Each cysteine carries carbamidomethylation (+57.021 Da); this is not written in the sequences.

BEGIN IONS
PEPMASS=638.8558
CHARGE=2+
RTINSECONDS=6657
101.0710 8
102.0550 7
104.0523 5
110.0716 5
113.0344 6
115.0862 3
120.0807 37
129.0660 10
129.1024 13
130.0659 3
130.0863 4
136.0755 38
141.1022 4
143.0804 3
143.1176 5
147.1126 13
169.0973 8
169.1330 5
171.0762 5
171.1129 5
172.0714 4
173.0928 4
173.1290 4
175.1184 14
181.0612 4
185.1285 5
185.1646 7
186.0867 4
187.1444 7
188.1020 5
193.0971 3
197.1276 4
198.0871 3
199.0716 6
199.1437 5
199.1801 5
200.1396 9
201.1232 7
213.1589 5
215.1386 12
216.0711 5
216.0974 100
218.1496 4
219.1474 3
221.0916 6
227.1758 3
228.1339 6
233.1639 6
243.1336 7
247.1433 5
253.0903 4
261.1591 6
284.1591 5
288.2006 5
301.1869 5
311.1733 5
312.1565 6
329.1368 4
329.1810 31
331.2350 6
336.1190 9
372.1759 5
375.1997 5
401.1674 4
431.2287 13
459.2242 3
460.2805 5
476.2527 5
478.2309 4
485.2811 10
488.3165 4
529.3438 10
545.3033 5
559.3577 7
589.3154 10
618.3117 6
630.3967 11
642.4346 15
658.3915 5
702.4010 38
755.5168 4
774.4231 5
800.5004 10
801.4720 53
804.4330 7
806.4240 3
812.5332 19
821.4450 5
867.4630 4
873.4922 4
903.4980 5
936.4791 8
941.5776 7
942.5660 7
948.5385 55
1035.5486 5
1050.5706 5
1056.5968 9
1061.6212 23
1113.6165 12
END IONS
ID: TNLFVIEELAK, 0.90
Modified residues: none; Calculated mass: 1275.7075 Da; Bond coverage: 9 of 10; Precursor neutral mass: 1275.697 Da; Residues whose order the peaks leave open: T1-N2
Marked peaks: 102.0550: Imm-E; 120.0807: Imm-F; 129.1024: y1-H2O; 130.0863: y1-NH3; 147.1126: y1; 185.1285: int(LA); 185.1646: int(VI-CO); 188.1020: a2; 198.0871: b2-H2O; 199.0716: b2-NH3; 200.1396: y2-H2O; 201.1232: y2-NH3; 213.1589: int(VI); 215.1386: int(IE-CO); 216.0974: b2; 218.1496: y2; 219.1474: int(FV-CO); 228.1339: int(NL); 233.1639: int(LF-CO); 243.1336: int(IE); 247.1433: int(FV); 261.1591: int(LF); 301.1869: a3; 311.1733: b3-H2O; 312.1565: b3-NH3; 329.1810: b3; 331.2350: y3; 372.1759: int(IEE); 375.1997: int(NLF); 459.2242: b4-NH3; 460.2805: y4; 476.2527: b4; 589.3154: y5; 702.4010: y6; 801.4720: y7; 948.5385: y8; 1061.6212: y9

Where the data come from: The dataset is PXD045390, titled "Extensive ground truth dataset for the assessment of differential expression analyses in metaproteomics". Proteolytic enzyme: trypsin. MS/MS on Orbitrap Exploris 480, fragmentation by HCD.